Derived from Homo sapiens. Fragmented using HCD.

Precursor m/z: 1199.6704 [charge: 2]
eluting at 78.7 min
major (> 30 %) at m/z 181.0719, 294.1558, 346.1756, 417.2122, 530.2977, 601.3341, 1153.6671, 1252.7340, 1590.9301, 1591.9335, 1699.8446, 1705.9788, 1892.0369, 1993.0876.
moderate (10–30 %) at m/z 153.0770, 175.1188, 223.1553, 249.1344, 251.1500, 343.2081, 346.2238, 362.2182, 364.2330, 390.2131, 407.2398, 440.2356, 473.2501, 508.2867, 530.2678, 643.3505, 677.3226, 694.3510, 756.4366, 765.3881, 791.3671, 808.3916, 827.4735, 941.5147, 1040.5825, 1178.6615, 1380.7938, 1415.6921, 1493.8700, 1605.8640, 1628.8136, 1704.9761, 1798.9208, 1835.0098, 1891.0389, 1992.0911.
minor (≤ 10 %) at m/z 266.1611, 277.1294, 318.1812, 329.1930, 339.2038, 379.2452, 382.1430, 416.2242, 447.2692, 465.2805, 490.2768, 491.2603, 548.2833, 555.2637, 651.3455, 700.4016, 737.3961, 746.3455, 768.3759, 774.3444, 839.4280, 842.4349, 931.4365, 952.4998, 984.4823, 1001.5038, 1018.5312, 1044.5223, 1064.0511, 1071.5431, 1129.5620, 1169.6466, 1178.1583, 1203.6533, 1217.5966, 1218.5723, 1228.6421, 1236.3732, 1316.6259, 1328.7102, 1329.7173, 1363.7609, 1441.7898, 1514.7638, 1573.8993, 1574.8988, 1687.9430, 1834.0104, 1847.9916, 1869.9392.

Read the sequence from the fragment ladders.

The precursor, m/z 1199.6704 with charge state 2+, has neutral mass 2397.326 Da.

y ions, from the C-terminus, starting at water plus a proton (19.018):
y1 175.1188: +156.1010 = R
y3 329.1930: +154.0742 = a gap that could be G + P
y4 416.2242: +87.0312 = S
y5 530.2678: +114.0436 = N
y6 643.3505: +113.0827 = L/I
y7 756.4366: +113.0861 = L/I
y8 827.4735: +71.0369 = A
y9 941.5147: +114.0412 = N
y10 1040.5825: +99.0678 = V
y11 1153.6671: +113.0846 = L/I
y12 1252.7340: +99.0669 = V
y13 1380.7938: +128.0598 = Q
y14 1493.8700: +113.0762 = L/I
y15 1590.9301: +97.0601 = P
y16 1704.9761: +114.0460 = N
y17 1834.0104: +129.0343 = E
y18 1891.0389: +57.0285 = G
y19 1992.0911: +101.0522 = T
Remainder from the last y ion to MH+: 406.24 = an unassigned stretch

With a proton (1.007) as the starting point, the b ladder from the N-terminus reads:
b1 181.0719: +180.0646 = H with the terminal +43.01
b2 294.1558: +113.0839 = L/I
b3 407.2398: +113.0840 = L/I
b4 508.2867: +101.0469 = T
b ion 694.3510: +186.0643 = a gap that could be W, or A + D, or E + G
b ion 808.3916: +114.0406 = N
b ion 1018.5312: +210.1396 = a gap that could be L/I + P

That gives [Carbamyl]-HLLTGENPLQVLVNALLNS<154.0742>R; these steps do not settle the rest. L is written for L/I.

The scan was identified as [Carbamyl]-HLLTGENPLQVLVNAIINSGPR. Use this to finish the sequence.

GP accounts for the 154.0742 gap (calc. 154.074).
The whole peptide comes to 2397.313 Da, against 2397.326 measured.

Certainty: 99%
Interpreted peaks:
  153.08 a1
  175.12 y1
  181.07 b1
  266.16 a2
  294.16 b2
  329.19 y3
  339.20 internal PLQ
  379.25 a3
  407.24 b3
  416.22 y4
  490.28 b4-H2O
  508.29 b4
  530.27 y5
  643.35 y6
  694.35 b6
  756.44 y7
  791.37 b7-NH3
  808.39 b7
  827.47 y8
  941.51 y9
  1001.50 b9-NH3
  1018.53 b9
  1040.58 y10
  1129.56 b10-NH3
  1153.67 y11
  1252.73 y12
  1363.76 y13-NH3
  1380.79 y13
  1493.87 y14
  1573.90 y15-NH3
  1574.90 y15-NH3 isotope
  1590.93 y15
  1591.93 y15 isotope
  1687.94 y16-NH3
  1704.98 y16
  1705.98 y16 isotope
  1834.01 y17
  1835.01 y17 isotope
  1891.04 y18
  1892.04 y18 isotope
  1992.09 y19
  1993.09 y19 isotope